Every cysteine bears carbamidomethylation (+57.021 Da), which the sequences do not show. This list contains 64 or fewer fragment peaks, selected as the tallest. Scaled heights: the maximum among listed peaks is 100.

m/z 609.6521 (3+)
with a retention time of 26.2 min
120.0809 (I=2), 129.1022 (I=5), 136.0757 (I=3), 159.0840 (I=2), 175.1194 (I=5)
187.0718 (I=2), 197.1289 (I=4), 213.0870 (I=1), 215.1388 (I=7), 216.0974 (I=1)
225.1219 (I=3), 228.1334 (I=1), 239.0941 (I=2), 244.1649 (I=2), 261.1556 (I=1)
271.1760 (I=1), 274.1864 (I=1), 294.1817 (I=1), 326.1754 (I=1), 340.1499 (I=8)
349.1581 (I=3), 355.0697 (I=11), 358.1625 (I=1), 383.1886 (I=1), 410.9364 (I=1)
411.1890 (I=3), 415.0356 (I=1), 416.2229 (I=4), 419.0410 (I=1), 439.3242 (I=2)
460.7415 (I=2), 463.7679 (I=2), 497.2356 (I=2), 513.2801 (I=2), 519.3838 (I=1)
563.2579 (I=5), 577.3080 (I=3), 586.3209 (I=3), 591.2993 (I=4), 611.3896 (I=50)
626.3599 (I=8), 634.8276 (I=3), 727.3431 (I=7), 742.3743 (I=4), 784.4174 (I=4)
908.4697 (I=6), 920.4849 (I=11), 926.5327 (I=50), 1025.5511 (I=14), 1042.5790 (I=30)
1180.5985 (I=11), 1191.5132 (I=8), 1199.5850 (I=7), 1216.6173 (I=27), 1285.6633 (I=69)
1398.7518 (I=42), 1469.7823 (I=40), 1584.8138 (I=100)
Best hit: EIDAINEPYRPIPSGR
Conf.: confident
Could also be: -
Explained intensity: 59%
Bond coverage: 9 of 15
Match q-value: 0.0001
From protein: Uncharacterized protein (CHLRE_06g294750v5, A8JFJ1)
Observed mass: 1825.934 Da
Peaks accounted for: y1 = 175.1194; y4 = 416.2229; y6 = 626.3599; y9 = 1042.5790; y10^2 = 586.3209; y11 = 1285.6633; y12 = 1398.7518; y13 = 1469.7823; y14 = 1584.8138; b3 = 358.1625; y9-NH3 = 1025.5511; y9-NH3^2 = 513.2801; y10-H2O^2 = 577.3080; y11-NH3^2 = 634.8276; b2-H2O = 225.1219; b3-H2O = 340.1499; b4-H2O = 411.1890; a2 = 215.1388; int. DA = 187.0718; int. IN = 228.1334; Y immonium = 136.0757

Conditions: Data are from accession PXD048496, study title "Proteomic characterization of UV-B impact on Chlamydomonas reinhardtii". Organism of origin: Chlamydomonas reinhardtii. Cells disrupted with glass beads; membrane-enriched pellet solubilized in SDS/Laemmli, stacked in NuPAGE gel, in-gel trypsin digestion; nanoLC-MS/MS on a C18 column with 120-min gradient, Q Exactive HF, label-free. Recorded for this sample: material: cells, membrane-enriched pellet; treatment: control (UV-B blocked); time: 16 h; medium: High Salt Medium. Digestion protease: trypsin. Note that the instrument was Q Exactive HF.